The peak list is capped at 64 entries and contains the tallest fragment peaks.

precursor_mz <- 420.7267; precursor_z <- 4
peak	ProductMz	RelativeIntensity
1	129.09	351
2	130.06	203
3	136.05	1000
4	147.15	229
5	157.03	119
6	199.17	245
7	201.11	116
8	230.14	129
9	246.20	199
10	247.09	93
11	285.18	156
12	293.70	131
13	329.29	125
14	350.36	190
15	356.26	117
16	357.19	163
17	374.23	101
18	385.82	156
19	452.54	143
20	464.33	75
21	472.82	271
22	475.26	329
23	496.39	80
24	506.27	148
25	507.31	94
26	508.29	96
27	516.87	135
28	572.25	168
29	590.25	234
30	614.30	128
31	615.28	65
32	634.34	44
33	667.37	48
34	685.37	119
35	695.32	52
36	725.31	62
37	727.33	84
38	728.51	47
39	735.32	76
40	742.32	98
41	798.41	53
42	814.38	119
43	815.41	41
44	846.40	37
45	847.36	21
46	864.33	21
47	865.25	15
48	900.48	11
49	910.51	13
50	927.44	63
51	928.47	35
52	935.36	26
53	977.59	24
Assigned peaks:
147.15  y1+
246.20  y2+
374.23  y3+
475.26  y4+
590.25  y5+
614.30  b5+
727.33  b6+
798.41  b7+
927.44  b8+
464.33  b8++
129.09  y1-H2O+
356.26  y3-H2O+
357.19  y3-NH3+
572.25  y5-H2O+
735.32  y6-H2O+
864.33  y7-H2O+
935.36  y8-H2O+
910.51  b8-NH3+
136.05  immonium Y
615.28  b5+ 13C
728.51  b6+ 13C
865.25  y7-H2O+ 13C
928.47  b8+ 13C
Call: KDKEIIAEYDTQVK
Certainty: probable
Alternative assignments: KDKEIIAEYESQVK (outside chance)
Another sequence also explains some of the peaks.
Modifications: none
Calculated monoisotopic mass: 1678.8778 Da
Precursor mass error: -0.0 ppm
Explained intensity: 52%
Stretches of unproven order: K1-I5

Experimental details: Organism: Mus musculus. Recorded for this sample: strain: Swiss; material: brain synaptic membrane fraction; time: postnatal day 15; extract: co-immunoprecipitation, on-bead tryptic digest. Proteolytic enzyme: trypsin. Which instrument and fragmentation? Orbitrap Fusion and HCD. Low-resolution MS/MS; allow 0.5 m/z on fragment masses.